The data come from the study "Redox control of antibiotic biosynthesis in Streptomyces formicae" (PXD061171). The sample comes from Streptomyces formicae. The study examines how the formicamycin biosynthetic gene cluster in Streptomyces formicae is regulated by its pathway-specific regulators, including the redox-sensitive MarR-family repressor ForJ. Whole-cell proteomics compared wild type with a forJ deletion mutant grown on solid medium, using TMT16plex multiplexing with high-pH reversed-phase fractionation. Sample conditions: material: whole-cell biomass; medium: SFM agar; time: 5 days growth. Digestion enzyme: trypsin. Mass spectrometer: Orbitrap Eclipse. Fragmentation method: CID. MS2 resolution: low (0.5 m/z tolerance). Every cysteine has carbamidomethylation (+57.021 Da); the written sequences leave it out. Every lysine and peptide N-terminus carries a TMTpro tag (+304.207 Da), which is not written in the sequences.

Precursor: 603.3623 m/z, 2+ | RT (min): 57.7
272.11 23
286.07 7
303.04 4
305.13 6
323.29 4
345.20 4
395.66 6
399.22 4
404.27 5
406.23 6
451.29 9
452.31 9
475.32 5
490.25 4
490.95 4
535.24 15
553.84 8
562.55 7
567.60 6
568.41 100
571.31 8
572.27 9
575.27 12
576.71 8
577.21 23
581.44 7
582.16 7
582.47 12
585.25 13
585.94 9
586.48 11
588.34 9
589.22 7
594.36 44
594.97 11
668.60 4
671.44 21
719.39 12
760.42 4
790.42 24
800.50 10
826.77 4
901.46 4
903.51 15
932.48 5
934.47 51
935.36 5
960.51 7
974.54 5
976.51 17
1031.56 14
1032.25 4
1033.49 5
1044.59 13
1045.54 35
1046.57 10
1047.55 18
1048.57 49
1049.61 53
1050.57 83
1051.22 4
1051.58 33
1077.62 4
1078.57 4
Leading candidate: TEALALGAR
Conf.: 0.99
Other possibilities: nothing close
Formula: C46[13C]7H93N13[15N]2O16; Precursor mass error: +0.0 ppm; Explained intensity: 20%; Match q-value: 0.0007; Protein: enoyl-CoA hydratase (KY5_5065, A0A291QF48); Protein's organism: Streptomyces formicae; Observed mass: 1204.710 Da
Ion assignments: y3 303.04, y7 671.44, y8 800.50, b1 406.23, b2 535.24, b4 719.39, b5 790.42, b6 903.51, b7 960.51, b8 1031.56, y3-17 286.07, y4-17 399.22, b3-18 588.34, precursor-18^2 594.36